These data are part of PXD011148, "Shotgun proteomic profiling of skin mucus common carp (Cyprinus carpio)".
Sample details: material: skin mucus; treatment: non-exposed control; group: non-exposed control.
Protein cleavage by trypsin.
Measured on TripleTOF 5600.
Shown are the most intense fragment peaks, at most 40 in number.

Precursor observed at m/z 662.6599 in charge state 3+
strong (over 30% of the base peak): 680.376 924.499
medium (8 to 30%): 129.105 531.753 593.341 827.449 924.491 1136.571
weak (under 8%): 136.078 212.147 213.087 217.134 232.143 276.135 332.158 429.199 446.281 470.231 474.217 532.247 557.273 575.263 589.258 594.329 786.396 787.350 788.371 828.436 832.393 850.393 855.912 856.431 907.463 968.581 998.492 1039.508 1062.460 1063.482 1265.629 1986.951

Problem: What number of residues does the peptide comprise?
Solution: The peptide has 17 residues.

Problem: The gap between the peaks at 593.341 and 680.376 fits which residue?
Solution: The spacing comes out at 87.035. That corresponds to serine (S), residue mass 87.032.

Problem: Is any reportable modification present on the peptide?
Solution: Yes, the peptide carries oxidation on M1.

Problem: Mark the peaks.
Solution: 232.143 y2 +GR, 593.341 y5 +FTI, 680.376 y6 +S, 827.449 y7 +F, 924.491 y8 +P, 1039.508 y9 +D, 1136.571 y10 +P, 1265.629 y11 +E, 855.912 y15++, 276.135 b2 +M[Oxidation]K, 850.393 b7, 1062.460 b9 +PD, 531.753 b9++, 907.463 y8-NH3, 786.396 b7-CH4SO, 832.393 b7-H2O, 332.158 int. PFS, 474.217 int. SEKE

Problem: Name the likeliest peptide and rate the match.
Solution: M[Oxidation]KTSEKEPDPFSFTIGR
Reliability: 99%